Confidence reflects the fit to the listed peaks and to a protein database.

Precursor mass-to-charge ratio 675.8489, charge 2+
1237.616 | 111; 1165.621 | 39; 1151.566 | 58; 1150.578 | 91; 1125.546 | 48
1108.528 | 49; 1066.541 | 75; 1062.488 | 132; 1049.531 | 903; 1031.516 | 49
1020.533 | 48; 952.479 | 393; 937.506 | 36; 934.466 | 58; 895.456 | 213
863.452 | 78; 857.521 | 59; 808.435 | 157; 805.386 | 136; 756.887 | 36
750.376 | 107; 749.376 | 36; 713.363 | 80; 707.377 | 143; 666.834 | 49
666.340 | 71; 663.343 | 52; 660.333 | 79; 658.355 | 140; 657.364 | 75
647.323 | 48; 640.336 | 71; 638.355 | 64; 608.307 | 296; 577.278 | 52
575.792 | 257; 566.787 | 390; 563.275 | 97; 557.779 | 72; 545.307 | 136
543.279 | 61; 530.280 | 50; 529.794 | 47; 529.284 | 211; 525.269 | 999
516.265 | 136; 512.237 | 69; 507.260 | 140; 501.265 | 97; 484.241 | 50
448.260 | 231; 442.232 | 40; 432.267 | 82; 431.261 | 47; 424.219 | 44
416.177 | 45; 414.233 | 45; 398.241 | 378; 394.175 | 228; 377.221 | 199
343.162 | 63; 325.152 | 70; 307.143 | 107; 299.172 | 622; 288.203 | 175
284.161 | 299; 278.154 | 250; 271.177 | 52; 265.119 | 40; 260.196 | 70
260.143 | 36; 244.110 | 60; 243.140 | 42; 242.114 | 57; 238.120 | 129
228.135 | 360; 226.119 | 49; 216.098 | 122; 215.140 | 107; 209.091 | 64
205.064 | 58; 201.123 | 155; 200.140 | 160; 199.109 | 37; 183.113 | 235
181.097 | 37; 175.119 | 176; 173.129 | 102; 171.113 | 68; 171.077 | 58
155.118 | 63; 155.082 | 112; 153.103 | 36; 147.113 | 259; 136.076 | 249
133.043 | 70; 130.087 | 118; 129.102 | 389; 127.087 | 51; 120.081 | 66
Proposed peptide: ISTPGSTVTISC[+57.0215]K, probability 99%
Modified residues: carbamidomethylation on C12
Elemental formula: C56H99N15O21S
Error: -2.1 ppm
Cleavages seen: 12 of 12
Precursor neutral mass: 1349.683 Da
Residues the ladder does not order: none
Ion assignments: 525.27 -> y10++ | 1049.53 -> y10 | 952.48 -> y9 | 566.79 -> y11-H2O++ | 129.10 -> y1-H2O | 284.16 -> b3-H2O | 608.31 -> y5 | 147.11 -> y1 | 575.79 -> y11++ | 183.11 -> b2-H2O | 394.18 -> y3 | 895.46 -> y8 | 201.12 -> b2 | 707.38 -> y6 | 507.26 -> y4 | 516.27 -> y10-H2O++ | 130.09 -> y1-NH3 | 155.08 -> internal PG | 1237.62 -> y12 | 307.14 -> y2 | 215.14 -> internal TI | 173.13 -> a2 | 1150.58 -> y11 | 133.04 -> imm(C(cam)) | 171.11 -> internal TP-CO | 343.16 -> internal STPG | 543.28 -> b6 | 934.47 -> y9-H2O | 242.11 -> internal PGS | 127.09 -> internal PG-CO | 1031.52 -> y10-H2O | 442.23 -> internal PGSTV | 199.11 -> internal TP | 181.10 -> internal TP-H2O

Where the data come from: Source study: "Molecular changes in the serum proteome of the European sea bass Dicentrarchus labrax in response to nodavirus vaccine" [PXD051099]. The sample originates from Dicentrarchus labrax. Conditions of this sample: material: blood serum. Digestion enzyme: trypsin. The mass spectrometer was Orbitrap Exploris 480.